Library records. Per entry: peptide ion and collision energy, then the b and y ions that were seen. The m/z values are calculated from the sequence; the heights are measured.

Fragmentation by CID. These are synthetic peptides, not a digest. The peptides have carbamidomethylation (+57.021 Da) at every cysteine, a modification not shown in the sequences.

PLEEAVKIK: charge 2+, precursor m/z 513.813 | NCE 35
929.567 (130) [y8]
880.514 (230) [b8]
816.483 (999) [y7]
767.430 (120) [b7]
687.440 (330) [y6]
639.335 (160) [b6]
558.397 (190) [y5]
540.266 (80) [b5]
487.360 (130) [y4]
469.229 (130) [b4]
465.287 (130) [y8 2+]
440.761 (60) [b8 2+]
408.745 (10) [y7 2+]
388.292 (90) [y3]
344.224 (10) [y6 2+]
340.187 (140) [b3]
260.197 (100) [y2]
211.144 (220) [b2]
147.113 (20) [y1]

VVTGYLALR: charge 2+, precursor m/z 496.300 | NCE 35
892.525 (10) [y8]
817.482 (60) [b8]
793.457 (999) [y7]
704.398 (70) [b7]
692.409 (160) [y6]
635.388 (80) [y5]
633.361 (80) [b6]
520.277 (60) [b5]
472.324 (140) [y4]
446.766 (30) [y8 2+]
397.232 (190) [y7 2+]
359.240 (100) [y3]
357.213 (30) [b4]
300.192 (80) [b3]
288.203 (140) [y2]
199.144 (300) [b2]
175.119 (80) [y1]

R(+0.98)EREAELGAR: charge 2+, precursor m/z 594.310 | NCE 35
1030.528 (20) [y9]
1013.501 (110) [b9]
942.464 (30) [b8]
901.485 (80) [y8]
885.442 (60) [b7]
772.358 (260) [b6]
745.384 (110) [y7]
643.316 (20) [b5]
616.341 (140) [y6]
572.279 (80) [b4]
545.304 (80) [y5]
515.767 (999) [y9 2+]
507.254 (70) [b9 2+]
471.736 (20) [b8 2+]
451.246 (999) [y8 2+]
443.236 (60) [b3]
416.262 (500) [y4]
303.178 (50) [y3]
175.119 (50) [y1]

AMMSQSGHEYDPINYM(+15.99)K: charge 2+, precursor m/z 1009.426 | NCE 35
1724.704 (55) [b15]
1561.641 (83) [b14]
1469.637 (69) [y12]
1447.598 (139) [b13]
1382.604 (55) [y11]
1325.583 (42) [y10]
1237.461 (999) [b11]
1188.524 (69) [y9]
1122.434 (125) [b10]
1059.482 (69) [y8]
973.908 (14) [y16 2+]
959.371 (139) [b9]
936.373 (28) [b16 2+]
908.387 (69) [y15 2+]
896.418 (69) [y7]
862.856 (55) [b15 2+]
842.867 (55) [y14 2+]
830.328 (83) [b8]
781.391 (597) [y6]
571.254 (83) [y4]
457.212 (28) [y3]

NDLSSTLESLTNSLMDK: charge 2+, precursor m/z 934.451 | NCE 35
1721.790 (89) [b16]
1638.825 (25) [y15]
1606.763 (152) [b15]
1525.741 (303) [y14]
1475.722 (126) [b14]
1438.709 (278) [y13]
1362.638 (215) [b13]
1351.677 (190) [y12]
1275.606 (152) [b12]
1250.630 (430) [y11]
1161.563 (177) [b11]
1137.546 (873) [y10]
1060.516 (152) [b10]
1008.503 (999) [y9]
947.432 (76) [b9]
921.471 (367) [y8]
877.430 (253) [y16 2+]
860.400 (354) [b8]
819.916 (228) [y15 2+]
808.387 (986) [y7]
763.374 (114) [y14 2+]
731.357 (202) [b7]
719.858 (76) [y13 2+]
707.339 (506) [y6]
676.342 (38) [y12 2+]
625.818 (63) [y11 2+]
618.273 (114) [b6]
593.296 (291) [y5]
569.276 (63) [y10 2+]
517.225 (89) [b5]
506.264 (114) [y4]
504.755 (51) [y9 2+]
461.239 (51) [y8 2+]
430.193 (164) [b4]
393.180 (202) [y3]
343.161 (139) [b3]
262.140 (38) [y2]